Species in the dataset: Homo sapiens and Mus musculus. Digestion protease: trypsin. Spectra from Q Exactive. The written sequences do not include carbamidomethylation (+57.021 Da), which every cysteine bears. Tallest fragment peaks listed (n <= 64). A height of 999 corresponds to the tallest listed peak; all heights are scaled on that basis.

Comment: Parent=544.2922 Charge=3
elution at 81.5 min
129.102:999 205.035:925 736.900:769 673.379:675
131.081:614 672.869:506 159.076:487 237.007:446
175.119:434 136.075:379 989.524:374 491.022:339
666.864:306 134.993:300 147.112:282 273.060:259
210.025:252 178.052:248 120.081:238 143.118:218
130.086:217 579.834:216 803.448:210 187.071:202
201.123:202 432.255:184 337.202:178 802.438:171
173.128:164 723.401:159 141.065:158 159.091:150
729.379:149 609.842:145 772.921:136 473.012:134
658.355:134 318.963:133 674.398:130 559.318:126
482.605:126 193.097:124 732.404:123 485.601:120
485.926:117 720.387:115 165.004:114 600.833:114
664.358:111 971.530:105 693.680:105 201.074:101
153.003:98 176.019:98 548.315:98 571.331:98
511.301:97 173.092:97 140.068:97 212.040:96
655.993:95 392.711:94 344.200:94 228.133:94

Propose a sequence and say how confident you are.
1. SAQWRTVEGALKER [0.99]

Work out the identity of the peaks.
131.081 [a(2)]; 141.065 [b(2)-18]; 159.076 [b(2)]; 159.091 [Imm-W]; 175.119 [y(1)]; 337.202 [y(6)(2+)]; 432.255 [y(3)]; 579.834 [y(10)(2+)]; 664.358 [b(12)(2+)]; 672.869 [y(11)(2+)]; 736.900 [y(12)(2+)]; 802.438 [y(7)]

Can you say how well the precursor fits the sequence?
Computed m/z 544.2935, giving -2.4 ppm error.

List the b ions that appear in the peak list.
b2 and b12.

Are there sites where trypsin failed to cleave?
Yes: after R5 and K12 (2 in all).